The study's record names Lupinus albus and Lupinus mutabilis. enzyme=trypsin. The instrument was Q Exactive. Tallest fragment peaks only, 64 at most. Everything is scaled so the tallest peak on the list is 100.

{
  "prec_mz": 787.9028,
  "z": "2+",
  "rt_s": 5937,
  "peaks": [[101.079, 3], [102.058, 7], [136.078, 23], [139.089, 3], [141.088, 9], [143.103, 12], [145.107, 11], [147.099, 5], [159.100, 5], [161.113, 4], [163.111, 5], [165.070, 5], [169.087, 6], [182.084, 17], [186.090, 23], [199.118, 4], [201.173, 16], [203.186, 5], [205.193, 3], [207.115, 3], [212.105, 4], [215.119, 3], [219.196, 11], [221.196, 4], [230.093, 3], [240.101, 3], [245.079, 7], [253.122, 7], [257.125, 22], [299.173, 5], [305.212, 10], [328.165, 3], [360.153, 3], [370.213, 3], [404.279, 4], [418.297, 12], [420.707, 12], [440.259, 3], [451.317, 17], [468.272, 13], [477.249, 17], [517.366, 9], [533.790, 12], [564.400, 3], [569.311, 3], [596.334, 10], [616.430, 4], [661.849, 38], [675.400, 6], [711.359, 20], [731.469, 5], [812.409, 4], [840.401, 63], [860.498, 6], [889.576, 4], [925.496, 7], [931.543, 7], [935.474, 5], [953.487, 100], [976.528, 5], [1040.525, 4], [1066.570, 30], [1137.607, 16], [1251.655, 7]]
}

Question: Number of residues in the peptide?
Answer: A total of 11 residues.

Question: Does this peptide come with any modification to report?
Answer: Yes, it bears an iTRAQ 8-plex tag on the N-terminus.

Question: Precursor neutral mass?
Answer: Neutral mass: 1573.791 Da; formula: (m/z − 1.00728) × 2.

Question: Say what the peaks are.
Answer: b1 +[iTRAQ8plex]-Y = 468.27, b2 +Q = 596.33, b3 +D = 711.36, b4 +E = 840.40, b5 +L = 953.49, b6 +I = 1066.57, b7 +A = 1137.61, b8 +N = 1251.66, b5-H2O = 935.47, a4 = 812.41, a5 = 925.50, int(DE) = 245.08, int(ANA) = 257.13, int(IAN) = 299.17, whole tag = 305.21

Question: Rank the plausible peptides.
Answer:
1) [iTRAQ8plex]-YQDELIANAAY | very high

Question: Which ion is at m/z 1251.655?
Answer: m/z 1251.655 is due to b8, that is, the first 8 residues (YQDELIAN), charge 1+.

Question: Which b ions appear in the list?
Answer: b1, b2, b3, b4, b5, b6, b7 and b8.